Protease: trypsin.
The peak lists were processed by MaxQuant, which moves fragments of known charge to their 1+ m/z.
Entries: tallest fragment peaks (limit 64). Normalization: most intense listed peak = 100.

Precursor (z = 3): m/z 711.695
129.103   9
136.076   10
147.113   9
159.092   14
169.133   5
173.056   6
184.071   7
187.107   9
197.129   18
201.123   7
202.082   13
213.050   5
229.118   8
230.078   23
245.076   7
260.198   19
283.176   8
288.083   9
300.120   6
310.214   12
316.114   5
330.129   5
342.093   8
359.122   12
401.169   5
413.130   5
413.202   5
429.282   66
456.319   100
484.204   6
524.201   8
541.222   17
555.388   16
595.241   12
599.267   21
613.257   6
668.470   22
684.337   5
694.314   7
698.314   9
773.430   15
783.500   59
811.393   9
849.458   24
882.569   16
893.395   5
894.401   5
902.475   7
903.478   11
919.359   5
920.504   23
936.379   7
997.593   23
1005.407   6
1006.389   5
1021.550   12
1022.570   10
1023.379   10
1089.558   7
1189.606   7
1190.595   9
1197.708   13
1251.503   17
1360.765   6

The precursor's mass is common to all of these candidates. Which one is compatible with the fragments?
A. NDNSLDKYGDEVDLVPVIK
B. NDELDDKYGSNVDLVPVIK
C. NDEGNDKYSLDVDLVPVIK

Option C: NDEGNDKYSLDVDLVPVIK.

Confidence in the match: 99%
Peaks accounted for: 147.11 y1, 260.20 y2, 456.32 y4, 555.39 y5, 668.47 y6, 783.50 y7, 882.57 y8, 997.59 y9, 1197.71 y11, 1360.77 y12, 230.08 b2, 359.12 b3, 936.38 b8, 1251.50 b11, 129.10 y1-H2O, 213.05 b2-NH3, 342.09 b3-NH3, 1006.39 b9-NH3, 202.08 a2, 169.13 internal-VP-CO, 197.13 internal-VP, 201.12 internal-SL, 229.12 internal-LD, 245.08 internal-DE, 310.21 internal-LVP, 330.13 internal-DVD, 136.08 imm Y